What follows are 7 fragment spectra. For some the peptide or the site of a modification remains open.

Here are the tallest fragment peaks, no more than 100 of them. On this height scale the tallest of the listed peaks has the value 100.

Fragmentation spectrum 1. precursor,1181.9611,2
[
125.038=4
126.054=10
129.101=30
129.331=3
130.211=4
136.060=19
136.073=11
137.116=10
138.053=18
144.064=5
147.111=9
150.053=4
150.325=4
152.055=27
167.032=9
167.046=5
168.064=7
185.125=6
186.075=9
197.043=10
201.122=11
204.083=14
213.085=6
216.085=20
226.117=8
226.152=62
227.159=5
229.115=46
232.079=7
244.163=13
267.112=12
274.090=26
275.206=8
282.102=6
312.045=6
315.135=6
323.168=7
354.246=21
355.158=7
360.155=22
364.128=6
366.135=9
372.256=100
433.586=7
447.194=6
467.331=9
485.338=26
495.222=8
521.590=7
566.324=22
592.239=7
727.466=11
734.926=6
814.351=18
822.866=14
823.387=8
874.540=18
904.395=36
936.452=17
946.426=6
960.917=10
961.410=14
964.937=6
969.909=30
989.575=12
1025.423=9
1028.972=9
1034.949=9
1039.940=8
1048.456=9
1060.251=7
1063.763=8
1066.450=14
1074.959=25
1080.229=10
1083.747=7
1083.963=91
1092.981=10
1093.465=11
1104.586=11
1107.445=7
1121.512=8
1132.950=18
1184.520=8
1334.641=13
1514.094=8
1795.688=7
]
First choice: VEMYS[Phospho]GS[Phospho]DDDDDFNKLPKK, 0.95
Modified residues: phosphorylation on S5 and phosphorylation on S7 | Mass error: -1.6 ppm | Backbone bonds with an ion: 10 of 18 | Protein match: Eukaryotic translation initiation factor 5B (EIF5B, O60841) | Neutral mass: 2361.908 Da
Marked peaks: y1 at 147.111 | y2 at 275.206 | y3 at 372.256 | y4 at 485.338 | y7 at 874.540 | y8 at 989.575 | y9 at 1104.586 | y11 at 1334.641 | b2 at 229.115 | b3 at 360.155 | y1-H2O at 129.101 | y3-H2O at 354.246 | y4-H2O at 467.331 | b5-H3PO4 at 592.239 | a2 at 201.122 | precursor-H3PO4(2+) at 1132.950 | Imm-Y at 136.073

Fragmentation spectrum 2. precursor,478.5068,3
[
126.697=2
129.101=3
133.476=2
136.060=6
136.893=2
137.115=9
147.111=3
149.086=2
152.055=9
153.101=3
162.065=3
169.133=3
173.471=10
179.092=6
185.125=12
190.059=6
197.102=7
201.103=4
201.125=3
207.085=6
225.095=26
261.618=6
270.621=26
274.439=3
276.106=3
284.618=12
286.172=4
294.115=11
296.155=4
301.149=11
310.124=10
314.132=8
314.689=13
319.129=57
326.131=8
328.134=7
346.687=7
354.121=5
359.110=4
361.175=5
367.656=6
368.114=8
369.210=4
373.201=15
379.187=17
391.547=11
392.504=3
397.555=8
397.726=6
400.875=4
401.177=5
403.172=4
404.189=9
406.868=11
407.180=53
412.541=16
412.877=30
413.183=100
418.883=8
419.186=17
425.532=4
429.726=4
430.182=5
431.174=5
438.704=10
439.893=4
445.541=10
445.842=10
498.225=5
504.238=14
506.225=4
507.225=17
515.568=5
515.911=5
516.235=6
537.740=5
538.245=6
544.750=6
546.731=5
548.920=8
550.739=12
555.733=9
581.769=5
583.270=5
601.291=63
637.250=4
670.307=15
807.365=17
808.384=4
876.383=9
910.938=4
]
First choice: HSHS[Phospho]HS[Phospho]PMSTR[Label:13C(6)15N(4)], 0.60; else HS[Phospho]HSHS[Phospho]PMSTR[Label:13C(6)15N(4)], 0.40
Localization is not certain.
Protein match: Transformer-2 protein homolog beta (TRA2B, P62995) | Neutral mass: 1432.499 Da
Marked peaks under the best match: y1 at 185.125 | y2 at 286.172 | y3 at 373.201 | y4 at 504.238 | y5 at 601.291 | y5(2+) at 301.149 | b2 at 225.095 | y6-H3PO4 at 670.307 | y7-H3PO4 at 807.365 | y7-H3PO4(2+) at 404.189 | b2-H2O at 207.085 | b4-H3PO4 at 431.174 | b5-H3PO4(2+) at 284.618 | b6-H3PO4(2+) at 368.114 | a2 at 197.102 | precursor-H3PO4(3+) at 445.842

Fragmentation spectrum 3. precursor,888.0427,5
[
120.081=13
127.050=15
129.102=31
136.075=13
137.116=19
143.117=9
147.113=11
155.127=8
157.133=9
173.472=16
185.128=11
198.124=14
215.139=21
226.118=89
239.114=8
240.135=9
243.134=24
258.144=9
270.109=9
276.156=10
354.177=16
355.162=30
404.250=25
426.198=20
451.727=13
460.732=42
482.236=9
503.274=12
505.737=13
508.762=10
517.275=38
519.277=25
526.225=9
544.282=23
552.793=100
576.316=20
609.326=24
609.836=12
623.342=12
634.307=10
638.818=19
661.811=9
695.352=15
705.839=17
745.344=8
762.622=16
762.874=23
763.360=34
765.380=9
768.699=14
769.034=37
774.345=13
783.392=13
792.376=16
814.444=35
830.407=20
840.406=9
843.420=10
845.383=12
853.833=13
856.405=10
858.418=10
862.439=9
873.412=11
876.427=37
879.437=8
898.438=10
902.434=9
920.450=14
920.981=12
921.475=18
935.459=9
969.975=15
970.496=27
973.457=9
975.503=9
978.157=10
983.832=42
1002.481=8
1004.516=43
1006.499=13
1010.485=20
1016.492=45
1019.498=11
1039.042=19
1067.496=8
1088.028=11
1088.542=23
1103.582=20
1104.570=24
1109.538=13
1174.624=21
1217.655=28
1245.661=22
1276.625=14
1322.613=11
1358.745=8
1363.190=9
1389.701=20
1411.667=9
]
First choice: GDPQQQSITHIAIPQEAYNAVHVSGS[Phospho]PTALAAVKLEDDKEK, 0.80; else GDPQQQSITHIAIPQEAYNAVHVS[Phospho]GSPTALAAVKLEDDKEK, 0.20
Localization is not certain.
Protein match: Transcriptional regulator QRICH1 (QRICH1, Q2TAL8) | Neutral mass: 4435.177 Da
Marked peaks under the best match: y1 at 147.113 | y2 at 276.156 | y3 at 404.250 | y4 at 519.277 | y5 at 634.307 | y6 at 763.360 | y7 at 876.427 | y8 at 1004.516 | y9 at 1103.582 | y10 at 1174.624 | y11 at 1245.661 | y11(2+) at 623.342 | y12 at 1358.745 | y15(2+) at 814.444 | y18(2+) at 969.975 | y19(2+) at 1019.498 | y20(2+) at 1088.028 | y25(3+) at 898.438 | y26(2+) at 1411.667 | y28(3+) at 1016.492 | b3 at 270.109 | b5 at 526.225 | b12 at 1276.625 | b12(2+) at 638.818 | b13 at 1389.701 | b13(2+) at 695.352 | b24(3+) at 862.439 | y1-H2O at 129.102 | y2-H2O at 258.144 | y6-H2O at 745.344 | y7-H2O at 858.418 | y18-H3PO4(2+) at 920.981 | y19-H3PO4(2+) at 970.496 | y19-H2O(2+) at 1010.485 | y20-H3PO4(2+) at 1039.042 | internal-PQQ at 354.177 | internal-PQE at 355.162 | internal-PQEA at 426.198 | internal-PQQQ at 482.236 | Imm-Y at 136.075 | y18-H3PO4(2+) 13C at 921.475 | y20(2+) 13C at 1088.542 | y9 13C at 1104.570

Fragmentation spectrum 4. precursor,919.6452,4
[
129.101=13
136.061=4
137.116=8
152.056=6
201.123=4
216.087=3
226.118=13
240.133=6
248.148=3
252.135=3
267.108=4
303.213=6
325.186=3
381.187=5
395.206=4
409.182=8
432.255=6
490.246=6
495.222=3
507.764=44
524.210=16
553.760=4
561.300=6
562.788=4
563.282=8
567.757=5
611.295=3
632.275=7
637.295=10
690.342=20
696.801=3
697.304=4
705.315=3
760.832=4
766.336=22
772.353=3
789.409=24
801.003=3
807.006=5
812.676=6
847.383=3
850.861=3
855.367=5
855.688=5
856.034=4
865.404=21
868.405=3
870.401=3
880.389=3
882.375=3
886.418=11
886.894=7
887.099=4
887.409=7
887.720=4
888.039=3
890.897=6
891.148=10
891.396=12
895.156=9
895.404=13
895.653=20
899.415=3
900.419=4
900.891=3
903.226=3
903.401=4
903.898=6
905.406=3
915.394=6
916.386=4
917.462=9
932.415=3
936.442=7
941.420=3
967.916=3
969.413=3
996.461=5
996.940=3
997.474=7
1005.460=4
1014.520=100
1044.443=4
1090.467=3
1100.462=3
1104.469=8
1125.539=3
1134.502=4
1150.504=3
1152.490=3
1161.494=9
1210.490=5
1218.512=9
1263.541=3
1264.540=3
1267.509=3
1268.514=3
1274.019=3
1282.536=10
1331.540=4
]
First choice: AAEHDLEVAS[Phospho]EEEQEREGSENNQPQVEEERK, 0.98
Modified residues: phosphorylation on S10 | Mass error: -2.4 ppm | Backbone bonds with an ion: 17 of 30 | Protein match: Ankyrin repeat domain-containing protein 26 (ANKRD26, Q9UPS8) | Neutral mass: 3674.552 Da
Marked peaks: y2 at 303.213 | y3 at 432.255 | y4 at 561.300 | y5 at 690.342 | y6 at 789.409 | y6(2+) at 395.206 | y7 at 917.462 | y8 at 1014.520 | y8(2+) at 507.764 | y15(2+) at 886.894 | y19(3+) at 772.353 | b4 at 409.182 | b5 at 524.210 | b6 at 637.295 | b7 at 766.336 | b8 at 865.404 | b9 at 936.442 | b21(2+) at 1210.490 | b22(2+) at 1267.509 | b23(2+) at 1331.540 | y1-H2O at 129.101 | y9-NH3 at 1125.539 | y9-H2O(2+) at 562.788 | y9-NH3(2+) at 563.282 | b8-H2O at 847.383 | b10-H3PO4 at 1005.460 | b11-H3PO4 at 1134.502 | b11-H3PO4(2+) at 567.757 | b12-H3PO4 at 1263.541 | b12-H3PO4(2+) at 632.275 | b13-H3PO4(2+) at 696.801 | b14-H3PO4(2+) at 760.832 | b16-H3PO4(2+) at 903.401 | b17-H3PO4(2+) at 967.916 | b20-H3PO4(2+) at 1104.469 | b21-H3PO4(2+) at 1161.494 | b22-H3PO4(2+) at 1218.512 | b23-H3PO4(2+) at 1282.536 | a4 at 381.187 | precursor-H3PO4(4+) at 895.156 | precursor-NH3(4+) at 915.394 | internal-QP at 226.118 | internal-EH at 267.108 | internal-PQV at 325.186 | internal-EHDL at 495.222 | b13-H3PO4(2+) 13C at 697.304 | y15(2+) 13C at 887.409 | precursor-H3PO4(4+) 13C at 895.404 | precursor-H3PO4(4+) 13C2 at 895.653 | b16-H3PO4(2+) 13C at 903.898 | b12-H3PO4 13C at 1264.540

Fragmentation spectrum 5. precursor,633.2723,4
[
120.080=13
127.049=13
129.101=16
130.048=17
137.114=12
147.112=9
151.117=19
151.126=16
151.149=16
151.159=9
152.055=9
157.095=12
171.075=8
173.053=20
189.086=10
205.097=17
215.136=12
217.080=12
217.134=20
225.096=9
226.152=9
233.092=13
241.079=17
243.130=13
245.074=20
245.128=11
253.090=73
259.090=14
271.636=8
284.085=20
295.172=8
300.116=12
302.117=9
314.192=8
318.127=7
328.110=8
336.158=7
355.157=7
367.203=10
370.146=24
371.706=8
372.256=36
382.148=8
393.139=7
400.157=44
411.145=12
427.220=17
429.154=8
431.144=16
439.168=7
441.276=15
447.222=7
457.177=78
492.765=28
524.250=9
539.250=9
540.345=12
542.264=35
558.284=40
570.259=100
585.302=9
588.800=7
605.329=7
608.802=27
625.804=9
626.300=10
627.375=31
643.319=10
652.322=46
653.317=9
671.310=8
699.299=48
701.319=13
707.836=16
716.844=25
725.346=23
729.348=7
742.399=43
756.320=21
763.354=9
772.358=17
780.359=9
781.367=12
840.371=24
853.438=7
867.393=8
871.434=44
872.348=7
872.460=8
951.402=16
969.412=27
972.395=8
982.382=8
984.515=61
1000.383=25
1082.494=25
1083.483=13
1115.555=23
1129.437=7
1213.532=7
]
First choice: DHFGLEGDEESTMLEDSVS[Phospho]PKK, 0.99
Modified residues: phosphorylation on S19 | Mass error: -0.7 ppm | Backbone bonds with an ion: 16 of 21 | Protein match: Talin-1 (TLN1, Q9Y490) | Neutral mass: 2529.060 Da
Marked peaks: y1 at 147.112 | y3 at 372.256 | y4 at 539.250 | y6 at 725.346 | y7 at 840.371 | y8 at 969.412 | y9 at 1082.494 | y10 at 1213.532 | y12(2+) at 701.319 | b2 at 253.090 | b2(2+) at 127.049 | b3 at 400.157 | b4 at 457.177 | b5 at 570.259 | b6 at 699.299 | b7 at 756.320 | b9 at 1000.383 | b10 at 1129.437 | y1-H2O at 129.101 | y4-H3PO4 at 441.276 | y5-H3PO4 at 540.345 | y6-H3PO4 at 627.375 | y6-H3PO4(2+) at 314.192 | y7-H3PO4 at 742.399 | y7-H3PO4(2+) at 371.706 | y8-H3PO4 at 871.434 | y8-H2O at 951.402 | y9-H3PO4 at 984.515 | y9-H3PO4(2+) at 492.765 | y10-H3PO4 at 1115.555 | y10-H3PO4(2+) at 558.284 | y11-H3PO4(2+) at 608.802 | y12-H3PO4(2+) at 652.322 | y13-H3PO4(2+) at 716.844 | y14-H3PO4(2+) at 781.367 | y16-H3PO4(2+) at 867.393 | y17-NH3(2+) at 972.395 | b3-H2O at 382.148 | b4-H2O at 439.168 | b9-H2O at 982.382 | a2 at 225.096 | a5 at 542.264 | a6 at 671.310 | internal-ST-H2O at 171.075 | internal-GD at 173.053 | internal-ST at 189.086 | internal-FG at 205.097 | internal-LE-CO at 215.136 | internal-ES at 217.080 | internal-ML-CO at 217.134 | internal-PK at 226.152 | internal-TM at 233.092 | internal-EE-H2O at 241.079 | internal-LE at 243.130 | internal-DE at 245.074 | internal-ML at 245.128 | internal-EE at 259.090 | internal-EST-H2O at 300.116 | internal-EST at 318.127 | internal-FGLE at 447.222 | Imm-F at 120.080 | y9 13C at 1083.483

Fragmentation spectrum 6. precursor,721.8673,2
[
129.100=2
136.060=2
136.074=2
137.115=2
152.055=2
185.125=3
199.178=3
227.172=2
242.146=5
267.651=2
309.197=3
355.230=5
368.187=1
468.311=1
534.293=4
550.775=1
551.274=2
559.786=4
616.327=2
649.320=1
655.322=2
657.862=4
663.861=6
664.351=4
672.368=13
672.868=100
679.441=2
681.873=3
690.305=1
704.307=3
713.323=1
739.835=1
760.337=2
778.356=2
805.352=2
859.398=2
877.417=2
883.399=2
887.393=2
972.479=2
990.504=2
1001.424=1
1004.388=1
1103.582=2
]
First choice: LLQLVEDR[Label:13C(6)15N(4)]GS[Phospho]GR[Label:13C(6)15N(4)], 0.99
Modified residues: a heavy SILAC label on R8, phosphorylation on S10 and a heavy SILAC label on R12 | Mass error: +0.5 ppm | Backbone bonds with an ion: 5 of 11 | Protein match: Probable ATP-dependent RNA helicase DDX5 (DDX5, P17844) | Neutral mass: 1441.720 Da
Marked peaks: y1 at 185.125 | y2 at 242.146 | b2 at 227.172 | b3 at 355.230 | b4 at 468.311 | y4-H3PO4 at 368.187 | y5-H3PO4 at 534.293 | y6-H3PO4 at 649.320 | y7-H3PO4 at 778.356 | y9-H3PO4 at 990.504 | y10-H3PO4(2+) at 559.786 | y11-H3PO4(2+) at 616.327 | a2 at 199.178 | precursor-H3PO4(2+) at 672.868

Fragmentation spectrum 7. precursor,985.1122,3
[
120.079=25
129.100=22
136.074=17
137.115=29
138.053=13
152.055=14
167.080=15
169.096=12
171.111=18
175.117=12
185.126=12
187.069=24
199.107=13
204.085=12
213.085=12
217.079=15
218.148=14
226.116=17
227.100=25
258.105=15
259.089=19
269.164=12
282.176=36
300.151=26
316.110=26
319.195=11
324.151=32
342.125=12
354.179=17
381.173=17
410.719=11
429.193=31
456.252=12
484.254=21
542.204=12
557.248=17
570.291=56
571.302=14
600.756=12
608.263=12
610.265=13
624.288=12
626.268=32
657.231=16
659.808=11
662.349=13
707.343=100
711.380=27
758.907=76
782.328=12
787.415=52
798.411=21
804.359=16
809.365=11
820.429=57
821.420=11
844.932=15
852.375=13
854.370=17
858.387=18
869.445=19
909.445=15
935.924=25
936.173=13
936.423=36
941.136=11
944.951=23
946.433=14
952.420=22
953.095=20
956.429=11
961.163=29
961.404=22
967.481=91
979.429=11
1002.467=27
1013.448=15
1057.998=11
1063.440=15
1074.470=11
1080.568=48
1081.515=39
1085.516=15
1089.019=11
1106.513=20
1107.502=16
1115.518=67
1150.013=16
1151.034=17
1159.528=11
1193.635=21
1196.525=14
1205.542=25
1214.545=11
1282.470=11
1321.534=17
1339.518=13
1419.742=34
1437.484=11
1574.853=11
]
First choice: IGEEQS[Phospho]PEDAEDGPPELLFIHGGHTAK, 0.99
Modified residues: phosphorylation on S6 | Mass error: -1.0 ppm | Backbone bonds with an ion: 21 of 26 | Protein match: Histone-binding protein RBBP4 (RBBP4, Q09028) | Neutral mass: 2952.315 Da
Marked peaks: y2 at 218.148 | y3 at 319.195 | y4 at 456.252 | y6 at 570.291 | y7 at 707.343 | y7(2+) at 354.179 | y8 at 820.429 | y8(2+) at 410.719 | y9 at 967.481 | y9(2+) at 484.254 | y10 at 1080.568 | y11 at 1193.635 | y13 at 1419.742 | y14(2+) at 758.907 | y15(2+) at 787.415 | y16(2+) at 844.932 | y17(2+) at 909.445 | y18(2+) at 944.951 | y19(2+) at 1002.467 | y21(2+) at 1115.518 | b2 at 171.111 | b3 at 300.151 | b4 at 429.193 | b5 at 557.248 | b13 at 1437.484 | y1-H2O at 129.100 | y20-H2O(2+) at 1057.998 | y21-H2O(2+) at 1106.513 | y22-H3PO4(2+) at 1150.013 | b6-H3PO4 at 626.268 | b8-H3PO4 at 852.375 | b12-H3PO4 at 1282.470 | b13-H3PO4 at 1339.518 | precursor-H3PO4(3+) at 952.420 | precursor-NH3(3+) at 979.429 | internal-GE at 187.069 | internal-PE-CO at 199.107 | internal-PE at 227.100 | internal-EQ at 258.105 | internal-EE at 259.089 | internal-GEE at 316.110 | internal-PPE at 324.151 | internal-PED at 342.125 | internal-GPPE at 381.173 | internal-PEDAE at 542.204 | internal-PEDAED at 657.231 | Imm-F at 120.079 | y6 13C at 571.302 | y8 13C at 821.420

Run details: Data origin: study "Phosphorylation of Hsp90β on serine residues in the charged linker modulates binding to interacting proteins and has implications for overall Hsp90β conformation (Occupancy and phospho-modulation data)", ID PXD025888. The sample comes from Homo sapiens. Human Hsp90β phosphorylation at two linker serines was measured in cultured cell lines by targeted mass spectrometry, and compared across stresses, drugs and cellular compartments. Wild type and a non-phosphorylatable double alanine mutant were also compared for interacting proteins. Tandem mass spectra were obtained on Orbitrap Fusion.